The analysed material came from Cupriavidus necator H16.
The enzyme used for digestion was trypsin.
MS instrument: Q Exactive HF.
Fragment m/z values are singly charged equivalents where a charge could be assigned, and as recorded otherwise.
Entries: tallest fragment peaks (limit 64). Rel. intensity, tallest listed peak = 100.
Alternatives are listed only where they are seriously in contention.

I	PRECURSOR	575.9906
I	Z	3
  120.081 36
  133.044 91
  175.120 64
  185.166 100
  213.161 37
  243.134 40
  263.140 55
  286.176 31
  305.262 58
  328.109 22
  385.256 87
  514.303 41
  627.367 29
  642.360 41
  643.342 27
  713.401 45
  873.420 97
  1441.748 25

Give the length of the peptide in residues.
15 residues.

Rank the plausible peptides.
IVLETALIC(cam)AQEPLR
ID confidence: 0.99
Not ruled out: none

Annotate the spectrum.
y1 +R (175.120), y3 +PL (385.256), y4 +E (514.303), y5 +Q (642.360), y6 +A (713.401), y7 +C(cam) (873.420), b2 +IV (213.161), b6 (627.367), a2 (185.166), internal LE (243.134), internal TAL (286.176), immonium C(cam) (133.044)

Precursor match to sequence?
Calculation gives m/z 575.9904, hence an error of +0.3 ppm.

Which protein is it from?
Putative transcriptional regulator (Ypuh-like) (scpB, Q0K9B5), residues 8 to 22.

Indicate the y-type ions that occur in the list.
y1, y3, y4, y5, y6 and y7.